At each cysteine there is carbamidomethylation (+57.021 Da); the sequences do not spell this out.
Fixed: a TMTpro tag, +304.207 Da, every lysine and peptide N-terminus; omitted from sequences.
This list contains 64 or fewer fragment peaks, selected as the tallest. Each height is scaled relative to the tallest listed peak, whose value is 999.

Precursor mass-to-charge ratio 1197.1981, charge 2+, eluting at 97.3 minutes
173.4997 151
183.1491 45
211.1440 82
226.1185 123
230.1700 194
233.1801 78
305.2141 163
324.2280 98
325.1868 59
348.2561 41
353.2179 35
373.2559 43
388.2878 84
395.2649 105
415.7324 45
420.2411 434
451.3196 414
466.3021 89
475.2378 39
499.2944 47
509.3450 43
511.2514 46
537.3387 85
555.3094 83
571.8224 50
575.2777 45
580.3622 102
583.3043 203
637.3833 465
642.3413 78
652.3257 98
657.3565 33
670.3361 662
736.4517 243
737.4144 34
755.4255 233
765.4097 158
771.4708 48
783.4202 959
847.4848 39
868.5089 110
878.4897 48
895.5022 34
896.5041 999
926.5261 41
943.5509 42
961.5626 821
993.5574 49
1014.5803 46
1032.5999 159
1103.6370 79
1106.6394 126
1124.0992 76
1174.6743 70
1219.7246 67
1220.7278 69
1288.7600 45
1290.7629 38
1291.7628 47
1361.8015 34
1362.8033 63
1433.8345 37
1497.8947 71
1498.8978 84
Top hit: DYSLLPLLAAAPQVGEK (very high, 99%)
Formula: C98[13C]14H183N21[15N]4O31; Precursor mass error: -1.9 ppm; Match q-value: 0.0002; Protein: Coilin (Coil, A0ABK0LLE4); Taxon: Rattus norvegicus; Neutral mass: 2392.382 Da; Order taken from the database: P12-Q13
Fragment matches: internal LP-CO = 183.1491 | internal LP = 211.1440 | internal PQ = 226.1185 | cleaved tag = 305.2141 | internal LLP = 324.2280 | internal PQV = 325.1868 | internal PLLA = 395.2649 | b1 = 420.2411 | y1 = 451.3196 | internal PLLAA = 466.3021 | internal PQVGE = 511.2514 | internal PLLAAA = 537.3387 | a2 = 555.3094 | y2 = 580.3622 | b2 = 583.3043 | y3 = 637.3833 | a3 = 642.3413 | b3-H2O = 652.3257 | b3 = 670.3361 | y4 = 736.4517 | a4 = 755.4255 | b4-H2O = 765.4097 | b4 = 783.4202 | y5-NH3 = 847.4848 | a5 = 868.5089 | b5-H2O = 878.4897 | b5 = 896.5041 | y6-H2O = 943.5509 | y6 = 961.5626 | b6 = 993.5574 | y7-H2O = 1014.5803 | y7 = 1032.5999 | y8 = 1103.6370 | b7 = 1106.6394 | y9 = 1174.6743 | b8 = 1219.7246 | b8 isotope = 1220.7278 | b9 = 1290.7629 | b9 isotope = 1291.7628 | b10 = 1361.8015 | y12 = 1497.8947 | y12 isotope = 1498.8978

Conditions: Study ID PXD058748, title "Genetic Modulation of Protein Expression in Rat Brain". The sample was obtained from Rattus norvegicus. The sample: material: whole brain. The sample was digested using trypsin. Instrument: Orbitrap Fusion (fragmentation by HCD).